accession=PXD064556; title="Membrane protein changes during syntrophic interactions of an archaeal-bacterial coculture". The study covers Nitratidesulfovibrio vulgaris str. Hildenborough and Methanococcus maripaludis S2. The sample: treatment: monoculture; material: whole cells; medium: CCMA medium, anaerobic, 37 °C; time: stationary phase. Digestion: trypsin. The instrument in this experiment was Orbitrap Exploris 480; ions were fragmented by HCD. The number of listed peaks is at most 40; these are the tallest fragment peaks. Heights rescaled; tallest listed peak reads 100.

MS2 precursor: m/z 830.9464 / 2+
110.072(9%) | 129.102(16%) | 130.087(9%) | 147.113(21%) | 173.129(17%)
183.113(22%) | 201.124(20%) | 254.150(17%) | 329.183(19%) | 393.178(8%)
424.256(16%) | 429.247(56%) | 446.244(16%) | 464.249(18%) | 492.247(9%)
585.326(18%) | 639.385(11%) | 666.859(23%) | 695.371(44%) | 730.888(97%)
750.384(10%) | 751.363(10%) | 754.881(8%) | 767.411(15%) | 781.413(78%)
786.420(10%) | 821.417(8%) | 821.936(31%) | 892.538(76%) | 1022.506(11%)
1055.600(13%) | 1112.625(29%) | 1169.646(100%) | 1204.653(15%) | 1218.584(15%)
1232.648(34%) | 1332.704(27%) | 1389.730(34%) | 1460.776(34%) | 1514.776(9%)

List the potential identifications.
  VTAGYGGYPRPLPGGAK (99%)

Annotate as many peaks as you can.
y1-H2O (129.10); y1-NH3 (130.09); y1 (147.11); a2 (173.13); b2-H2O (183.11); b2 (201.12); b3-H2O (254.15); b4 (329.18); TAGY internal (393.18); y5 (429.25); a5 (464.25); b5 (492.25); y12++ (585.33); y7 (639.39); y13++ (666.86); y14++ (695.37); y15++ (730.89); y16++ (781.41); parent-H2O++ (821.94); y9 (892.54); b10 (1022.51); y10 (1055.60); y11 (1112.63); y12 (1169.65); a12 (1204.65); b12 (1232.65); y13 (1332.70); y14 (1389.73); y15 (1460.78); b16 (1514.78)

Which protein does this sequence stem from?
Large ribosomal subunit protein eL42 (rpl44e, Q6LWK0, Methanococcus maripaludis), residues 43 to 59.

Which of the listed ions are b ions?
b2, b4, b5, b10, b12 and b16.

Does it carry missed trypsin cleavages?
Count: 0.

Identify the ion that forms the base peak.
The peak at m/z 1169.646 is assigned to y12, which represents the last 12 residues (GGYPRPLPGGAK), charge 1+.